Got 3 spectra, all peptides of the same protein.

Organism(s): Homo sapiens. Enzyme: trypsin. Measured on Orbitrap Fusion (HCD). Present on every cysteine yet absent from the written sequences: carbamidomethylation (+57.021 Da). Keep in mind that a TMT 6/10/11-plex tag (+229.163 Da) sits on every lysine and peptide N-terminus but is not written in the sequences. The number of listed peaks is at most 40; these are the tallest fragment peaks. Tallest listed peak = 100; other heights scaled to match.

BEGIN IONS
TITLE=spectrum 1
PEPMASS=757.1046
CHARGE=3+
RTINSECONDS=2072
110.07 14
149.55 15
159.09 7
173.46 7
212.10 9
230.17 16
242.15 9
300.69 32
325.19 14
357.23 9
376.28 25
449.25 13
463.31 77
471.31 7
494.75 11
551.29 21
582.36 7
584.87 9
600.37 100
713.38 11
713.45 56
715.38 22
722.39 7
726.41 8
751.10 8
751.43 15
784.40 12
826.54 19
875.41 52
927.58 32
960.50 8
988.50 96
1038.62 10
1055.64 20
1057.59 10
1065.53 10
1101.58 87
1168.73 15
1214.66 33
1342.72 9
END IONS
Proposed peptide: QLEDCLILQTLLHSK, probability 99%
Identified fragments: H immonium = 110.07; tag ion = 230.17; LQ internal = 242.15; y3^2 = 300.69; y4^2 = 357.23; y1 = 376.28; y2 = 463.31; b2 = 471.31; y3-H2O = 582.36; y8^2 = 584.87; y4 = 713.45; b4 = 715.38; p-H2O^3 = 751.10; p-NH3^3 = 751.43; y5 = 826.54; b5 = 875.41; y6 = 927.58; a6 = 960.50; b6 = 988.50; y7-NH3 = 1038.62; y7 = 1055.64; b7 = 1101.58; y8 = 1168.73; b8 = 1214.66; b9 = 1342.72

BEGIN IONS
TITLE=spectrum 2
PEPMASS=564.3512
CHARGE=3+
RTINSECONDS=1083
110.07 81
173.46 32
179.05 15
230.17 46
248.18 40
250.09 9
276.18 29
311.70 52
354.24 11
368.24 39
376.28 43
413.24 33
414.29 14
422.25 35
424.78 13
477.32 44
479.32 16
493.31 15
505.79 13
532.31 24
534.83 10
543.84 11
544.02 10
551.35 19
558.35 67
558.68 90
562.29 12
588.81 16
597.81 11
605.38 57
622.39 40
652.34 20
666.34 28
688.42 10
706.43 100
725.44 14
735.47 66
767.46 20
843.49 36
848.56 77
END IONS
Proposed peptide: LAHALLHTQTK, probability 99%
Identified fragments: H immonium = 110.07; tag ion = 230.17; b3^2 = 276.18; b4^2 = 311.70; b5^2 = 368.24; y1 = 376.28; y5-H2O^2 = 413.24; b2 = 414.29; y5^2 = 422.25; b6^2 = 424.78; y2 = 477.32; b7^2 = 493.31; b8-H2O^2 = 534.83; b8^2 = 543.84; b3 = 551.35; p-H2O^3 = 558.35; p-H2O^3+i = 558.68; y3 = 605.38; b4 = 622.39; y4-H2O = 688.42; y4 = 706.43; b5 = 735.47; y5 = 843.49; b6 = 848.56

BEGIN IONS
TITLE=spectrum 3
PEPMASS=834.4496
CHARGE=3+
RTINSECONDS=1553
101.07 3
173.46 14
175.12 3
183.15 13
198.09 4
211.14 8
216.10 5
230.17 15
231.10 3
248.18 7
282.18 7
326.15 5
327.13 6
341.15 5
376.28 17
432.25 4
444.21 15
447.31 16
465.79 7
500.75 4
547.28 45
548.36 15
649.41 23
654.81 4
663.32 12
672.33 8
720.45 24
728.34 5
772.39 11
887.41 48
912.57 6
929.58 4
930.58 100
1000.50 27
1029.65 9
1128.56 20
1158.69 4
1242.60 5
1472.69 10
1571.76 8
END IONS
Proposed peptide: AMDPQDLQNTEVPIATTAK, probability 99%
Identified fragments: Q immonium = 101.07; PI-CO internal = 183.15; NT-H2O internal = 198.09; PI internal = 211.14; NT internal = 216.10; tag ion = 230.17; TE internal = 231.10; PIA internal = 282.18; DPQ internal = 341.15; y1 = 376.28; b2 = 432.25; NTEV internal = 444.21; y2 = 447.31; y7^2 = 465.79; b3 = 547.28; y3 = 548.36; y4 = 649.41; y5 = 720.45; b5 = 772.39; b6 = 887.41; y7-H2O = 912.57; y7 = 930.58; b7 = 1000.50; y8 = 1029.65; b8 = 1128.56; y9 = 1158.69; b9 = 1242.60; b11 = 1472.69; b12 = 1571.76

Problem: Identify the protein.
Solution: Rab3 GTPase-activating protein non-catalytic subunit (RAB3GAP2, Q9H2M9).

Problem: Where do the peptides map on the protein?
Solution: QLEDCLILQTLLHSK (892-906), LAHALLHTQTK (1312-1322), AMDPQDLQNTEVPIATTAK (1341-1359).

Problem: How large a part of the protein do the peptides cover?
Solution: Coverage = 45/1393 residues = 3%.